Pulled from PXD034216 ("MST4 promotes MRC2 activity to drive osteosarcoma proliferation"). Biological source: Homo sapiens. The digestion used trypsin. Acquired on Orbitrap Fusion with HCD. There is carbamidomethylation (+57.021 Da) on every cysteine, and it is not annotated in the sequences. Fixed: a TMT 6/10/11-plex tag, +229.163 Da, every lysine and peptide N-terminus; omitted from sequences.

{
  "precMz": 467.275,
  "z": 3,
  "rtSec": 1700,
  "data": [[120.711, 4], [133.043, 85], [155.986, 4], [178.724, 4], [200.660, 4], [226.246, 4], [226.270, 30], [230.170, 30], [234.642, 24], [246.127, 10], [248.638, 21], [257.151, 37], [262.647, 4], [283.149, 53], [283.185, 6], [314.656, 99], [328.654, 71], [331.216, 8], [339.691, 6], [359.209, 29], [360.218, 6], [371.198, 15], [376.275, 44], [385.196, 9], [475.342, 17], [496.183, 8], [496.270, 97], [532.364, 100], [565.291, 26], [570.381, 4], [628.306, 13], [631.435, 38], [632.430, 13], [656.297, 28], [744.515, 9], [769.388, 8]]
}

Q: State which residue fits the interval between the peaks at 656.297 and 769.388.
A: The gap amounts to 113.091; the matching residue is leucine or isoleucine (L/I) at residue mass 113.084.

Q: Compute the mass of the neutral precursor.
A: It comes to 1398.803 Da, via (m/z − 1.00728) × 3.

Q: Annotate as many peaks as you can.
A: 376.275 -> y1 +K, 475.342 -> y2 +V, 532.364 -> y3 +G, 631.435 -> y4 +V, 744.515 -> y5 +L, 359.209 -> b1 +E, 496.270 -> b2 +H, 248.638 -> b2 2+, 656.297 -> b3 +C, 328.654 -> b3 2+, 769.388 -> b4 +L, 385.196 -> b4 2+, 331.216 -> a1, 628.306 -> a3, 133.043 -> imm(C(cam)), 230.170 -> intact tag

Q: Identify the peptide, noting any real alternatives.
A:
- EHCLVGVK (confident, 99%)

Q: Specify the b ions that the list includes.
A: b1, b2, b3 and b4.

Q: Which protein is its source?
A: N(6)-adenosine-methyltransferase catalytic subunit METTL3 (METTL3, Q86U44), residues 481 to 488.

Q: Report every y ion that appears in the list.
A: y1, y2, y3, y4 and y5.

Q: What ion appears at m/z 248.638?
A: The signal at m/z 248.638 is annotated b2 2+: the first 2 residues (EH), charge 2+.